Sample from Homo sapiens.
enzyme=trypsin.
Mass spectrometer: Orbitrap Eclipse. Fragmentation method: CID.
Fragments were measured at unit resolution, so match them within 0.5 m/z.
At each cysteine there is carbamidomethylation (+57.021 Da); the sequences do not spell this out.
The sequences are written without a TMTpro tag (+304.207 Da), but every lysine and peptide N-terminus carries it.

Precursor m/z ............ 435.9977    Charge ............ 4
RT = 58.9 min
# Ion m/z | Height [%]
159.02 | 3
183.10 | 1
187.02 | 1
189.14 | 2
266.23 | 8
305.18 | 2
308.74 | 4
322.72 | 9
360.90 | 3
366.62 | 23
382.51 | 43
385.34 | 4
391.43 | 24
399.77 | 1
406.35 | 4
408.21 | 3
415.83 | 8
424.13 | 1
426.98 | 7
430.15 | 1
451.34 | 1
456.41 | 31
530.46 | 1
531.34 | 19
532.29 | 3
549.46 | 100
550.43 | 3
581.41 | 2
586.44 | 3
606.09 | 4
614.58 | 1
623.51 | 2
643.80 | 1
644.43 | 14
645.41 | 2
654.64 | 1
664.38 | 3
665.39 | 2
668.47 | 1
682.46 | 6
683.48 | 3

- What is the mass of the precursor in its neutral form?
  The calculation (m/z − 1.00728) × 4 returns 1739.962 Da.

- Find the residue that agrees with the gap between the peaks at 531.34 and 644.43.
  Gap 113.09: leucine or isoleucine (L/I), residue mass 113.08.

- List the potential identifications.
  * EPLWIRPDAPSR (confident, 99%)

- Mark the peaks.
  immonium W	159.02
b(2)^2	266.23
b(3)^2	322.72
y(9)^3	366.62
a(1)	406.35
b(4)^2	415.83
y(8)^2	456.41
b(2)	531.34
b(2) 13C	532.29
y(9)^2	549.46
y(10)^2	606.09
b(3)	644.43
b(3) 13C	645.41

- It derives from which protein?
  Cystathionine beta-synthase (CBS, P35520), residues 40 to 51.